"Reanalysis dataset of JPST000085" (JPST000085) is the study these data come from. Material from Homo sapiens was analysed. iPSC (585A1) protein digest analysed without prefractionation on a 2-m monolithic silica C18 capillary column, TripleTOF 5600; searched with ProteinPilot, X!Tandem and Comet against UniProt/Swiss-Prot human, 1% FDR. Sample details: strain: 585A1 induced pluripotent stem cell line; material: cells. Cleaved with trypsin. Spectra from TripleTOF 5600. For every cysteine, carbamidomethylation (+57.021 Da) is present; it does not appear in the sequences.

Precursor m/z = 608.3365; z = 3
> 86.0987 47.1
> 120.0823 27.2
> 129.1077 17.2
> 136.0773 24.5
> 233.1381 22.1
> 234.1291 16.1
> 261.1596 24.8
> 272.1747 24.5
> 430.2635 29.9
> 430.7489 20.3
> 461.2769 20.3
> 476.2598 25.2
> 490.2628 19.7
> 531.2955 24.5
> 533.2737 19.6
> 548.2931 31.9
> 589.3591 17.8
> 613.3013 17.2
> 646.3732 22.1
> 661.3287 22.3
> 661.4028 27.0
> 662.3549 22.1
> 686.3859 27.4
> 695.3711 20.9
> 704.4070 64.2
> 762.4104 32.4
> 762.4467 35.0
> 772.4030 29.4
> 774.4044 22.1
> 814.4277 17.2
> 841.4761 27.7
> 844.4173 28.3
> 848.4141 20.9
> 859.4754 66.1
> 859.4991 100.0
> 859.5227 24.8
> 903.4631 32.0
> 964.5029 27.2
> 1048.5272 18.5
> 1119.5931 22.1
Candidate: FKVDLTPYPTISSINK
How sure: high
Modifications: none
Formula: C85H135N19O25
Mass error: +0.0 ppm
Share of listed intensity explained: 50%
Bond coverage: 9 of 15
Organism: Homo sapiens
Stretches of unproven order: F1-K2, V3-D4, L5-T6, P7-Y8, S13-I14, N15-K16
Peak labels:
> 86.0987 47.1 <Imm-L/I>
> 120.0823 27.2 <Imm-F>
> 129.1077 17.2 <none>
> 136.0773 24.5 <Imm-Y>
> 233.1381 22.1 <none>
> 234.1291 16.1 <none>
> 261.1596 24.8 <y2>
> 272.1747 24.5 <none>
> 430.2635 29.9 <none>
> 430.7489 20.3 <none>
> 461.2769 20.3 <y4>
> 476.2598 25.2 <none>
> 490.2628 19.7 <b4>
> 531.2955 24.5 <b9^2+>
> 533.2737 19.6 <none>
> 548.2931 31.9 <y5>
> 589.3591 17.8 <none>
> 613.3013 17.2 <none>
> 646.3732 22.1 <none>
> 661.3287 22.3 <none>
> 661.4028 27.0 <y6>
> 662.3549 22.1 <none>
> 686.3859 27.4 <b6-18>
> 695.3711 20.9 <none>
> 704.4070 64.2 <b6>
> 762.4104 32.4 <none>
> 762.4467 35.0 <y7>
> 772.4030 29.4 <none>
> 774.4044 22.1 <y14^2+>
> 814.4277 17.2 <none>
> 841.4761 27.7 <y8-18>
> 844.4173 28.3 <none>
> 848.4141 20.9 <none>
> 859.4754 66.1 <none>
> 859.4991 100.0 <y8>
> 859.5227 24.8 <none>
> 903.4631 32.0 <none>
> 964.5029 27.2 <b8>
> 1048.5272 18.5 <none>
> 1119.5931 22.1 <y10>